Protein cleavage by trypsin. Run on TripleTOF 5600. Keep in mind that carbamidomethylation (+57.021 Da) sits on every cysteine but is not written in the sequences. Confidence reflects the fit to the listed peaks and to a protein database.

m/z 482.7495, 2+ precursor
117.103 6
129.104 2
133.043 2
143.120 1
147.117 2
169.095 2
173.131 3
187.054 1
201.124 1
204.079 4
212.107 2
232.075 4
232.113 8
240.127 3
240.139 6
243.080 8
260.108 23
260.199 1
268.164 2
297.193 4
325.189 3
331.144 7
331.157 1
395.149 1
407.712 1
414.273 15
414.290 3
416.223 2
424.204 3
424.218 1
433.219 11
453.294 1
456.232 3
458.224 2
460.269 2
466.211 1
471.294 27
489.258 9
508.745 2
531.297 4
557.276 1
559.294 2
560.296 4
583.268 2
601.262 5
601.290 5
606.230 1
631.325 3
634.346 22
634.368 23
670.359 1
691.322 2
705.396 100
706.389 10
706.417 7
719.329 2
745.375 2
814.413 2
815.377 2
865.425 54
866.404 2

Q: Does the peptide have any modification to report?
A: None.

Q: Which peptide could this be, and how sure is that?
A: VCAYGPGLK
Est. probability: 99%

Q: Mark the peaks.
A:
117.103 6 ?
129.104 2 y1-H2O
133.043 2 C(cam) immonium
143.120 1 ?
147.117 2 ?
169.095 2 ?
173.131 3 ?
187.054 1 ?
201.124 1 ?
204.079 4 ?
212.107 2 ?
232.075 4 int(CA)
232.113 8 a2
240.127 3 ?
240.139 6 ?
243.080 8 ?
260.108 23 b2
260.199 1 y2
268.164 2 ?
297.193 4 ?
325.189 3 int(GPGL)
331.144 7 b3
331.157 1 ?
395.149 1 ?
407.712 1 ?
414.273 15 y4
414.290 3 ?
416.223 2 ?
424.204 3 ?
424.218 1 ?
433.219 11 y8^2+
453.294 1 ?
456.232 3 ?
458.224 2 ?
460.269 2 ?
466.211 1 ?
471.294 27 y5
489.258 9 ?
508.745 2 ?
531.297 4 ?
557.276 1 ?
559.294 2 ?
560.296 4 ?
583.268 2 ?
601.262 5 ?
601.290 5 ?
606.230 1 ?
631.325 3 ?
634.346 22 ?
634.368 23 ?
670.359 1 ?
691.322 2 ?
705.396 100 y7
706.389 10 ?
706.417 7 ?
719.329 2 ?
745.375 2 ?
814.413 2 ?
815.377 2 ?
865.425 54 y8
866.404 2 ?

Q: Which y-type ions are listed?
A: y2, y4, y5, y7 and y8.

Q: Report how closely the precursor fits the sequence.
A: theoretical_mz=482.7497; error=-0.4 ppm.

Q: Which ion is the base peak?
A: The ion at m/z 705.396 is y7, corresponding to the last 7 residues (AYGPGLK), charge 1+.

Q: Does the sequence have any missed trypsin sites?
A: None were missed.